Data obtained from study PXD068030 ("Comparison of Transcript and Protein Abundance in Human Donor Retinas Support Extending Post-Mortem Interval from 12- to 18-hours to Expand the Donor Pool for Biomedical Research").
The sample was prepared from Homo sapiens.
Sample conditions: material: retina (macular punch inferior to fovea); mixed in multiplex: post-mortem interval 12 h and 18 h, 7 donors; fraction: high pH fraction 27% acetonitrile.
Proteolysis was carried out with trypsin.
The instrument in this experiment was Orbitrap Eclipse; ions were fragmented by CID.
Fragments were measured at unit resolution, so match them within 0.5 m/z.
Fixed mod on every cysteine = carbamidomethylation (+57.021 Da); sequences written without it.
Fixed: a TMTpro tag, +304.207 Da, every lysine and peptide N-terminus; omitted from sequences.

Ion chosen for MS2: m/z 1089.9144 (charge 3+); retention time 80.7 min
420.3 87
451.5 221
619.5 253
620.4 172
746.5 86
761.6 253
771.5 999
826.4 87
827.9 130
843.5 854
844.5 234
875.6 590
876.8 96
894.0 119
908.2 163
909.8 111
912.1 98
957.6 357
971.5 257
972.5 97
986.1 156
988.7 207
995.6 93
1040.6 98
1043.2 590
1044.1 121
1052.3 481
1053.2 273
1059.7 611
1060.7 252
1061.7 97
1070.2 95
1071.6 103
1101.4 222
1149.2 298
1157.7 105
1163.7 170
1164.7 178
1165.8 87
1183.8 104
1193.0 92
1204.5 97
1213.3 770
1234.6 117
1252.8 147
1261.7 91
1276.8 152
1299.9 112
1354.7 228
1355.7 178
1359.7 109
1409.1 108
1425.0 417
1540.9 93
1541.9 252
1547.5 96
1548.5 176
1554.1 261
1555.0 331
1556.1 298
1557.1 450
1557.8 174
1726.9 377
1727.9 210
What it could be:
  DVNLRPEQLGDICVGNVLQPGAGAIMAR (prob. 0.99)
Mods: only the fixed ones
Molecular formula: C133[13C]7H236N40[15N]2O43S2
Intensity explained: 47%
Bond coverage: 10 of 27
Protein match: 3-ketoacyl-CoA thiolase, peroxisomal (ACAA1, P09110)
Organism: Homo sapiens
Observed mass: 3266.721 Da
Order taken from the database: V2-D11, V17-L18, P20-A27
Peaks accounted for: 420.3 b1, 746.5 y8 or b4, 771.5 b11++, 826.4 y9-NH3, 827.9 b12++, 843.5 y9, 844.5 y9 isotope, 908.2 b13++, 957.6 b14++, 971.5 y10, 972.5 y10 isotope, 986.1 b15++, 1043.2 b16++, 1149.2 b18++, 1183.8 y23++ or y12, 1213.3 b19++, 1252.8 b20-H2O++ or y24-H2O++, 1261.7 b20++ or y24++, 1354.7 y14 or b23++, 1425.0 y27++, 1541.9 b11, 1547.5 b27++, 1726.9 y17, 1727.9 y17 isotope